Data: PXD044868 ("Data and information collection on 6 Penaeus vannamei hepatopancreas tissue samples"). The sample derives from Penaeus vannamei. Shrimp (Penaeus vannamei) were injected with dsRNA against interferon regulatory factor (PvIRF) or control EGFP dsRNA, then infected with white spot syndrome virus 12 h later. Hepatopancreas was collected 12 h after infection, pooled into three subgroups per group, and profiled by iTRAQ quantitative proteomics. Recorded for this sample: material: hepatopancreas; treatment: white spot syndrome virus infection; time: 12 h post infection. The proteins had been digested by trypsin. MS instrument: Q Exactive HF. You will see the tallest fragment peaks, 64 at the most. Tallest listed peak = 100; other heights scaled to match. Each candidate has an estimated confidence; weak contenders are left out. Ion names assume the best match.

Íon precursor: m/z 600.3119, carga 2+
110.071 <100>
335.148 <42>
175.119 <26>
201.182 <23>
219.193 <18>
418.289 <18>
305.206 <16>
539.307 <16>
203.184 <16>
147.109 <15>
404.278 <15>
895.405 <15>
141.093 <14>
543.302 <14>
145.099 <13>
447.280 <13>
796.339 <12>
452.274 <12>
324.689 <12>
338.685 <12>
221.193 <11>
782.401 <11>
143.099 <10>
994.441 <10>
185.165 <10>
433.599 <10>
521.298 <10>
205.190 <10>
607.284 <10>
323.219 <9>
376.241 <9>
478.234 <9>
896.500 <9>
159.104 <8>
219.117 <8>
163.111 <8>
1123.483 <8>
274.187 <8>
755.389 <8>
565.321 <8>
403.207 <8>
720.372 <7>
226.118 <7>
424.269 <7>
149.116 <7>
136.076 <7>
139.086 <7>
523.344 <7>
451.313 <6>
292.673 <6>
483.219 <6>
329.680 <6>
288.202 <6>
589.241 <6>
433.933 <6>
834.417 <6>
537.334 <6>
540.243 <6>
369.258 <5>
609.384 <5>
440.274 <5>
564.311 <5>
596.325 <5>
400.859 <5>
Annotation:
175.12 y1
335.15 y2
796.34 y7
404.28 b1
Proposed peptide: (itraq8)-VFAAGDC(cam)R (90%)
PTMs: an iTRAQ 8-plex tag on the N-terminus and carbamidomethylation on C7
Monoisotopic mass: 1198.6071 Da
Share of listed intensity explained: 13%
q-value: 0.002
Organism: Penaeus vannamei
Precursor neutral mass: 1198.609 Da
Likely also present: (itraq8)-FSHEC(cam)NLEMTAR/3 at m/z 600.29, with y5 607.28, y6 720.37, y7 834.42, y8 994.44, y9 1123.48